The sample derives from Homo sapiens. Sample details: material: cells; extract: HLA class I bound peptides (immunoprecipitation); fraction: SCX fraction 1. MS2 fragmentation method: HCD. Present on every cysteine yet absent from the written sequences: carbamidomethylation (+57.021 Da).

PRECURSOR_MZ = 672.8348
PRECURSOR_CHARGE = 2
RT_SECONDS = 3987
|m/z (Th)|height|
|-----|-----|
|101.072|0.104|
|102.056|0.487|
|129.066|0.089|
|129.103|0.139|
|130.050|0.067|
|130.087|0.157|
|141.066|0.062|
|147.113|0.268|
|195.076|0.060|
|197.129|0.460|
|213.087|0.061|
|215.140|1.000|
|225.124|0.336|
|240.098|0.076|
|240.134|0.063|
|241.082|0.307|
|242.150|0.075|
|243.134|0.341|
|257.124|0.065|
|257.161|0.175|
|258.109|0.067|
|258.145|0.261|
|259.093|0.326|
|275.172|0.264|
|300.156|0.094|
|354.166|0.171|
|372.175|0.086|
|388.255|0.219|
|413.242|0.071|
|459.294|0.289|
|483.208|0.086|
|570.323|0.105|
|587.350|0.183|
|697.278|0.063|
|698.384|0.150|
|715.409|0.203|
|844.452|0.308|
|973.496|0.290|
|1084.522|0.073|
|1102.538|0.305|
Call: Q(deam)LEEEQQALQK
Chance of being right: 99%
Alternative assignments: none close
Modifications: deamidation on Q1
Theoretical neutral mass: 1343.6569 Da
Error: -1.4 ppm
Protein's organism: Homo sapiens
Order not shown by the fragments: Q1-L2
Ion assignments: imm(Q) 101.072 | a1 102.056 | y1-H2O 129.103 | y1-NH3 130.087 | y1 147.113 | a2 215.140 | b2-H2O 225.124 | internal EQ-H2O 240.098 | internal EE-H2O 241.082 | internal LQ 242.150 | b2 243.134 | internal QQ 257.124 | y2-H2O 257.161 | internal EQ 258.109 | y2-NH3 258.145 | internal EE 259.093 | y2 275.172 | b3-H2O 354.166 | b3 372.175 | y3 388.255 | y4 459.294 | b4-H2O 483.208 | y5-NH3 570.323 | y5 587.350 | y6-NH3 698.384 | y6 715.409 | y7 844.452 | y8 973.496 | y9-H2O 1084.522 | y9 1102.538